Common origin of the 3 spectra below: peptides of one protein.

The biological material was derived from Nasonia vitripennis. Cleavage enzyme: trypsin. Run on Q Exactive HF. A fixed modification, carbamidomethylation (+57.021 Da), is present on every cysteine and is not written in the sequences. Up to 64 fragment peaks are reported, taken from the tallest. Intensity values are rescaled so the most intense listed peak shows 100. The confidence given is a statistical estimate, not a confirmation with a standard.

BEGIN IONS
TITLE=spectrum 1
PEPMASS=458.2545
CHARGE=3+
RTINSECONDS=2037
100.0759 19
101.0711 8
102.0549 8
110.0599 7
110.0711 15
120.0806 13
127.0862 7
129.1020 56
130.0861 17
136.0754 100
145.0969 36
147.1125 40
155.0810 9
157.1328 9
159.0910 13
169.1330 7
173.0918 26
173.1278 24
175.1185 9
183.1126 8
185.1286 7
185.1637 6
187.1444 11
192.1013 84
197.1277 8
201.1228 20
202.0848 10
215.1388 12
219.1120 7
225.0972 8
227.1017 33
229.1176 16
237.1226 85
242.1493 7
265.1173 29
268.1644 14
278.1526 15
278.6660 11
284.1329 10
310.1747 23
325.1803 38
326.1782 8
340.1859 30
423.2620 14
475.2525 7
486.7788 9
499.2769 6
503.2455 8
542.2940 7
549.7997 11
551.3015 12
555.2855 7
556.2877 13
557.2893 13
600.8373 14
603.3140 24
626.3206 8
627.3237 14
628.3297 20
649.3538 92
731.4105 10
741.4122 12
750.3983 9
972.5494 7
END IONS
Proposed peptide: ATVELQKPVEMK
Match probability: 0.99
Alternative assignments: none close
Peak identities:
- 101.0711: immonium Q
- 102.0549: immonium E
- 129.1020: y1-H2O
- 130.0861: y1-NH3
- 145.0969: a2
- 147.1125: y1
- 155.0810: b2-H2O
- 173.0918: b2
- 278.1526: y2
- 486.7788: y8²⁺
- 542.2940: y9-H2O²⁺
- 551.3015: y9²⁺
- 600.8373: y10²⁺
- 603.3140: y5
- 731.4105: y6
- 972.5494: y8

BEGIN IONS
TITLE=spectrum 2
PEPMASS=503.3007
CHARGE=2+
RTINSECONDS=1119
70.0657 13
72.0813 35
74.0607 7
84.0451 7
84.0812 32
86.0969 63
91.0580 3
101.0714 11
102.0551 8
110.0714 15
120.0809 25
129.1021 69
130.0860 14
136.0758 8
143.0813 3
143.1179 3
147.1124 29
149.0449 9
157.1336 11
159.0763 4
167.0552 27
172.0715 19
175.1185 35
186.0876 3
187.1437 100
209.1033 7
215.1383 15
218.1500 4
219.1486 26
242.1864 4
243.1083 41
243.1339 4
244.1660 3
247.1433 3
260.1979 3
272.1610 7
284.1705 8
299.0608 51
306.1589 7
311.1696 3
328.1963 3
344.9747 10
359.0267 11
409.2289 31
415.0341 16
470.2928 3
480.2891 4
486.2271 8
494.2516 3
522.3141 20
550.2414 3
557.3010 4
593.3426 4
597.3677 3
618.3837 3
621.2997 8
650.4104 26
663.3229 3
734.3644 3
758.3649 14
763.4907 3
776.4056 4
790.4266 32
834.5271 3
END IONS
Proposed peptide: GNALKIPHR
Match probability: 0.99
Alternative assignments: none close
Peak identities:
- 70.0657: immonium P
- 84.0812: immonium K-NH3
- 86.0969: immonium L/I
- 110.0714: immonium H
- 172.0715: b2
- 175.1185: y1
- 243.1083: b3
- 409.2289: y3
- 522.3141: y4
- 597.3677: b6
- 650.4104: y5
- 763.4907: y6
- 834.5271: y7

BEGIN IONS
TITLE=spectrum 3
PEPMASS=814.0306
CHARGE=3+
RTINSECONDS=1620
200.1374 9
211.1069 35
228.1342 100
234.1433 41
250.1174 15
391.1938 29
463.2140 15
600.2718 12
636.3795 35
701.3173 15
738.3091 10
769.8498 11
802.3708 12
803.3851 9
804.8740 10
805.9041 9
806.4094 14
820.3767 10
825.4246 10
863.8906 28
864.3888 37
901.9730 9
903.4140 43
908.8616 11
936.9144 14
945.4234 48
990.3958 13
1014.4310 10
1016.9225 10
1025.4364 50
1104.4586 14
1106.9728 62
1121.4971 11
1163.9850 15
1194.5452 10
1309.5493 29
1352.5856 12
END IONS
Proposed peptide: INYCYSTTKDYQTTTHNDSK
Match probability: 0.99
Alternative assignments: none close
Peak identities:
- 200.1374: a2
- 211.1069: b2-NH3
- 228.1342: b2
- 234.1433: y2
- 391.1938: b3
- 463.2140: y4
- 600.2718: y5
- 701.3173: y6
- 769.8498: y13²⁺
- 802.3708: y7
- 820.3767: y14²⁺
- 863.8906: y15²⁺
- 864.3888: y15²⁺ isotope
- 903.4140: y8
- 936.9144: y16-NH3²⁺
- 945.4234: y16²⁺
- 1014.4310: y9-NH3
- 1016.9225: y17-NH3²⁺
- 1025.4364: y17²⁺
- 1106.9728: y18²⁺
- 1163.9850: y19²⁺
- 1194.5452: y10
- 1309.5493: y11

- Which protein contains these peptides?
  Uncharacterized protein (107981147, A0A7M7J0H0).

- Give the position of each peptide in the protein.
  GNALKIPHR (167-175), INYCYSTTKDYQTTTHNDSK (253-272), ATVELQKPVEMK (295-306).

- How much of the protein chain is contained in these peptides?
  Of 410 residues, they cover 41 (10%).